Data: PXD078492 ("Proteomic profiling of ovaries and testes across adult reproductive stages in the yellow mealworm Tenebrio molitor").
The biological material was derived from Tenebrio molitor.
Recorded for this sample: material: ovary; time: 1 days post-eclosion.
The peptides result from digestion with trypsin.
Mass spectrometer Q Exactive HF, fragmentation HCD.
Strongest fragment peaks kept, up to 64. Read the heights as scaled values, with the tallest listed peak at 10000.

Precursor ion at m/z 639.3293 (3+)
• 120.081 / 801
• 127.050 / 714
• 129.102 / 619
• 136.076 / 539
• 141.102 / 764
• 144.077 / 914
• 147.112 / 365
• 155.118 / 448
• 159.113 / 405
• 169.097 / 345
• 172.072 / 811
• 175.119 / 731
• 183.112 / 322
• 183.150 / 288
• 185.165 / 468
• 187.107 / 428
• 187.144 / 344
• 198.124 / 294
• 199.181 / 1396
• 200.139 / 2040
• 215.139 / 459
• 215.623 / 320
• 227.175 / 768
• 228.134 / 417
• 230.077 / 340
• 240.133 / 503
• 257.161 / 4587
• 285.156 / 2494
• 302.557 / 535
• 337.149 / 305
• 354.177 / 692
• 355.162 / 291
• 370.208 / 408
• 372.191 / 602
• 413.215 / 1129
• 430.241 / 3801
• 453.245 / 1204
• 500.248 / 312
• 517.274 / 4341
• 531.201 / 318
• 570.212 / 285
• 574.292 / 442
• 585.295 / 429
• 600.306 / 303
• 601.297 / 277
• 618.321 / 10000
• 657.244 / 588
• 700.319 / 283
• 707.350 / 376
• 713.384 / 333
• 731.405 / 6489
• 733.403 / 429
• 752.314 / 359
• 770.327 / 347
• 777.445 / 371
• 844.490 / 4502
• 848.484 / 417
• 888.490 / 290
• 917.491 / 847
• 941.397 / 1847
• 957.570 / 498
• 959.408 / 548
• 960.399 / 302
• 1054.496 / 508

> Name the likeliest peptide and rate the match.
- [Carbamidomethyl]-NISVNDDGSILITSPTGR - 0.90

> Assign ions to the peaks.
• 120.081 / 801 [unknown]
• 127.050 / 714 [unknown]
• 129.102 / 619 [unknown]
• 136.076 / 539 [unknown]
• 141.102 / 764 [unknown]
• 144.077 / 914 [a1]
• 147.112 / 365 [unknown]
• 155.118 / 448 [unknown]
• 159.113 / 405 [internal SV-28]
• 169.097 / 345 [internal SV-18]
• 172.072 / 811 [b1]
• 175.119 / 731 [y1]
• 183.112 / 322 [unknown]
• 183.150 / 288 [unknown]
• 185.165 / 468 [unknown]
• 187.107 / 428 [internal SV]
• 187.144 / 344 [internal IT-28]
• 198.124 / 294 [unknown]
• 199.181 / 1396 [internal IL-28]
• 200.139 / 2040 [unknown]
• 215.139 / 459 [internal IT]
• 215.623 / 320 [y4^2]
• 227.175 / 768 [internal IL]
• 228.134 / 417 [unknown]
• 230.077 / 340 [internal ND]
• 240.133 / 503 [unknown]
• 257.161 / 4587 [a2]
• 285.156 / 2494 [b2]
• 302.557 / 535 [unknown]
• 337.149 / 305 [unknown]
• 354.177 / 692 [b3-18]
• 355.162 / 291 [b3-17]
• 370.208 / 408 [unknown]
• 372.191 / 602 [b3]
• 413.215 / 1129 [y4-17]
• 430.241 / 3801 [y4]
• 453.245 / 1204 [b4-18]
• 500.248 / 312 [y5-17]
• 517.274 / 4341 [y5]
• 531.201 / 318 [unknown]
• 570.212 / 285 [unknown]
• 574.292 / 442 [unknown]
• 585.295 / 429 [b5]
• 600.306 / 303 [y6-18]
• 601.297 / 277 [y6-17]
• 618.321 / 10000 [y6]
• 657.244 / 588 [unknown]
• 700.319 / 283 [b6]
• 707.350 / 376 [unknown]
• 713.384 / 333 [unknown]
• 731.405 / 6489 [y7]
• 733.403 / 429 [unknown]
• 752.314 / 359 [unknown]
• 770.327 / 347 [unknown]
• 777.445 / 371 [unknown]
• 844.490 / 4502 [y8]
• 848.484 / 417 [unknown]
• 888.490 / 290 [unknown]
• 917.491 / 847 [unknown]
• 941.397 / 1847 [b9-18]
• 957.570 / 498 [y9]
• 959.408 / 548 [b9]
• 960.399 / 302 [unknown]
• 1054.496 / 508 [unknown]

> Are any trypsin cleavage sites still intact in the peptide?
No missed cleavages.

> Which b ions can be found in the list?
b1, b2, b3, b5, b6 and b9.

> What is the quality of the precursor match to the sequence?
m/z calculated: 639.3288. Resulting error: +0.7 ppm.